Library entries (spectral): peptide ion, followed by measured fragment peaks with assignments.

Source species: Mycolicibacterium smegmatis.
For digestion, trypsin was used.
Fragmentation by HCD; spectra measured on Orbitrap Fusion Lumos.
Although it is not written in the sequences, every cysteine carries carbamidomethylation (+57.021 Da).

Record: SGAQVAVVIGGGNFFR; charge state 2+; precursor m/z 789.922
136.075 5
145.060 6 "b2+"
171.112 6 "VA internal"
175.118 10 "y1+"
178.222 38
200.102 14 "AQ internal"
216.097 15 "b3+"
233.124 10
257.123 7 "GAQ internal"
270.180 6 "VAV internal"
287.168 6
344.155 28 "b4+"
355.161 7
381.213 8
386.202 7
398.202 9
408.185 9
415.228 6 "a5+"
425.214 9 "b5-H2O+"
426.196 14 "b5-NH3+"
443.223 22 "b5+"
496.249 12 "b6-H2O+"
514.260 32 "b6+"
542.288 6
585.328 5
595.316 6 "b7-H2O+"
613.327 30 "b7+"
640.317 5 "y5+"
697.338 26 "y6+"
712.397 12 "b8+"
739.445 9
754.359 100 "y7+"
845.485 6
867.444 66 "y8+"
966.510 73 "y9+"
1065.579 48 "y10+"
1136.615 58 "y11+"
1146.586 9
1235.682 12 "y12+"
1245.659 6
Confidence: very strong, 99%